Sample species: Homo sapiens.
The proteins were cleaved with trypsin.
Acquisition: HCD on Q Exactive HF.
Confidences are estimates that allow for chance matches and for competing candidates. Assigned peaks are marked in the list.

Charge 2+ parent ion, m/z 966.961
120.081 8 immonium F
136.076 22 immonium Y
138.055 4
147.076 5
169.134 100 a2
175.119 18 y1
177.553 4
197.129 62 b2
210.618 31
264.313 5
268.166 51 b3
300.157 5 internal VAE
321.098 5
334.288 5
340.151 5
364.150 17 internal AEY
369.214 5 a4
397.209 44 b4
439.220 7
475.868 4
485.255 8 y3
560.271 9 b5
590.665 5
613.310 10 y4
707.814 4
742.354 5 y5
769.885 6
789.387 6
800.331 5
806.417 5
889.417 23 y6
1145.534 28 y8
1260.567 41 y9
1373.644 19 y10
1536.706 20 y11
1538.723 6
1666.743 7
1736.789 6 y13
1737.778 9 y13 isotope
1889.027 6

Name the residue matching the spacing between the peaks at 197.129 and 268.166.
Observed 71.037, residue mass 71.037, matched to alanine (A).

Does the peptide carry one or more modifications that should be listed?
Negative.

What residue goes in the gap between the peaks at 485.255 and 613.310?
Between the peaks lies a gap of 128.055, matching glutamine (Q), for which the residue mass is 128.059.

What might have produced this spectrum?
PVAEYIDQQFEQYFR
Confidence: very high, 99%

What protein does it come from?
Septin-4 (SEPTIN4, O43236), residues 224 to 238.

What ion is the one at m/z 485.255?
For m/z 485.255, the assignment is y3: the last 3 residues (YFR), charge 1+.

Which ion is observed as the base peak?
The peak at m/z 169.134 comes from a2, that is, the first 2 residues (PV), charge 1+, minus CO.

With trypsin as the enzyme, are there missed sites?
There are none.